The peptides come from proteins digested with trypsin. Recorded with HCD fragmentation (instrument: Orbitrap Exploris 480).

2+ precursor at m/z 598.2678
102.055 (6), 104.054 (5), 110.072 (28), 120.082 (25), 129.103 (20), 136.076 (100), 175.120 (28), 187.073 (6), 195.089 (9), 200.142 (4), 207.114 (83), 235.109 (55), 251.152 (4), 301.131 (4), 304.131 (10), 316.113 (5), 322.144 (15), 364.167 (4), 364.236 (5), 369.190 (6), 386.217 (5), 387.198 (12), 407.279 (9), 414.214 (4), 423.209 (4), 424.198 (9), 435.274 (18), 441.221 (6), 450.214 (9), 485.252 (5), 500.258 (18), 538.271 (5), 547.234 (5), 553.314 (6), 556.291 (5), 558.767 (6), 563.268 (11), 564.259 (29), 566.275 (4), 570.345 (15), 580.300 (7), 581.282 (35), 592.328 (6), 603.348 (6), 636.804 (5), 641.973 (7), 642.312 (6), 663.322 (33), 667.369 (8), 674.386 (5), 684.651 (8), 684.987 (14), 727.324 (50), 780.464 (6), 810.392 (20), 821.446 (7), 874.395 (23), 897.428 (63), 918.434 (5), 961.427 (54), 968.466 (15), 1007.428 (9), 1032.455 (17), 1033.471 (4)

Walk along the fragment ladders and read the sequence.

The precursor appears at m/z 598.2678 with charge 2+; its neutral mass is 1194.521 Da.

y-ion ladder, read starting at the C-terminus, from H2O plus a proton (19.018):
y1 175.120: +156.102 = R
y3 450.214: +275.094 = a gap consistent with M(+15.99) + Q
y4 564.259: +114.045 = N
y5 727.324: +163.065 = Y
y6 874.395: +147.071 = F
y7 961.427: +87.032 = S
y8 1032.455: +71.028 = A
Delta mass, final y ion to intact peptide (MH+): 163.07 = Y

Take a proton (1.007) as the start and read the b series from the N-terminus:
b2 235.109: +234.102 = a gap consistent with A + Y, or F + S, or H + P
b3 322.144: +87.035 = S

That gives YASFYN<gap 275.094>R; these steps do not settle the rest.

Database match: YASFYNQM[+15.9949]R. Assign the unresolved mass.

- QM[+15.9949]: calculated 275.094, observed 275.094
Whole peptide: calculated 1194.513 Da, measured 1194.521.

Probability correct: 99%
Ions assigned: 136.076 -> Y immonium | 207.114 -> a(2) | 897.428 -> y(7)-CH4SO | 235.109 -> b(2) | 961.427 -> y(7) | 727.324 -> y(5) | 663.322 -> y(5)-CH4SO | 564.259 -> y(4) | 175.120 -> y(1) | 120.082 -> F immonium | 874.395 -> y(6) | 810.392 -> y(6)-CH4SO | 500.258 -> y(4)-CH4SO | 1032.455 -> y(8) | 322.144 -> b(3) | 968.466 -> y(8)-CH4SO | 304.131 -> b(3)-H2O | 450.214 -> y(3) | 547.234 -> y(4)-NH3 | 104.054 -> M immonium | 386.217 -> y(3)-CH4SO | 364.167 -> y(5)^2